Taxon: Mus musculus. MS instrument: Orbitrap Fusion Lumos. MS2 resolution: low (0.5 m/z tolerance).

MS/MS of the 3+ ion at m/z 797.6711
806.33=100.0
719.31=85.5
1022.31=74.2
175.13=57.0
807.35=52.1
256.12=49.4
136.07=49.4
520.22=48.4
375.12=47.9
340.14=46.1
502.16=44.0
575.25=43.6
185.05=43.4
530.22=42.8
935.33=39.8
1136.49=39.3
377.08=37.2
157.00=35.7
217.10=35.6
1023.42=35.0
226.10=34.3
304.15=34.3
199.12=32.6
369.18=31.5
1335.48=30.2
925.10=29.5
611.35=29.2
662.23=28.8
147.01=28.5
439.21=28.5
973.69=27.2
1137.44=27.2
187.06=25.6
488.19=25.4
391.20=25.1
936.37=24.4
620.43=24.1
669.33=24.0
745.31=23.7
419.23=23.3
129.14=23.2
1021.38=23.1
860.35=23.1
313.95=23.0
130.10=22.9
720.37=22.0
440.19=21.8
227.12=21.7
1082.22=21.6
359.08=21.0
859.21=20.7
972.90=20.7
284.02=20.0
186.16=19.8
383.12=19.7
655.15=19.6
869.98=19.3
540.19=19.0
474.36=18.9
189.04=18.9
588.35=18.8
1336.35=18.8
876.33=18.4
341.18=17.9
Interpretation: SPAYTPQNVDS[Phospho]ESESGSSIAER [likely]; SPAYTPQNVDSES[Phospho]ESGSSIAER [long shot]; SPAYT[Phospho]PQNVDSESESGSSIAER [long shot]
These differ only in where the modification sits.
Species: Mus musculus | Precursor neutral mass: 2389.991 Da
Fragment matches for the leading candidate:
806.33=100.0 <y(8)>
719.31=85.5 <y(7)>
1022.31=74.2 <y(10)>
175.13=57.0 <y(1)>
807.35=52.1 <y(8) isotope>
256.12=49.4 <b(3)>
136.07=49.4 <imm. Y>
520.22=48.4 <b(5)>
375.12=47.9 <y(3)>
340.14=46.1 <n/a>
502.16=44.0 <b(5)-18>
575.25=43.6 <y(5)>
185.05=43.4 <b(2)>
530.22=42.8 <n/a>
935.33=39.8 <y(9)>
1136.49=39.3 <n/a>
377.08=37.2 <n/a>
157.00=35.7 <a(2)>
217.10=35.6 <n/a>
1023.42=35.0 <y(10) isotope>
226.10=34.3 <n/a>
304.15=34.3 <y(2)>
199.12=32.6 <n/a>
369.18=31.5 <n/a>
1335.48=30.2 <n/a>
925.10=29.5 <n/a>
611.35=29.2 <n/a>
662.23=28.8 <y(6)>
147.01=28.5 <n/a>
439.21=28.5 <n/a>
973.69=27.2 <n/a>
1137.44=27.2 <n/a>
187.06=25.6 <n/a>
488.19=25.4 <y(4)>
391.20=25.1 <a(4)>
936.37=24.4 <n/a>
620.43=24.1 <n/a>
669.33=24.0 <n/a>
745.31=23.7 <b(7)>
419.23=23.3 <b(4)>
129.14=23.2 <n/a>
1021.38=23.1 <n/a>
860.35=23.1 <b(17)-98^2>
313.95=23.0 <n/a>
130.10=22.9 <n/a>
720.37=22.0 <y(7) isotope>
440.19=21.8 <n/a>
227.12=21.7 <n/a>
1082.22=21.6 <n/a>
359.08=21.0 <n/a>
859.21=20.7 <b(8)>
972.90=20.7 <n/a>
284.02=20.0 <n/a>
186.16=19.8 <n/a>
383.12=19.7 <n/a>
655.15=19.6 <n/a>
869.98=19.3 <n/a>
540.19=19.0 <n/a>
474.36=18.9 <n/a>
189.04=18.9 <n/a>
588.35=18.8 <n/a>
1336.35=18.8 <n/a>
876.33=18.4 <n/a>
341.18=17.9 <n/a>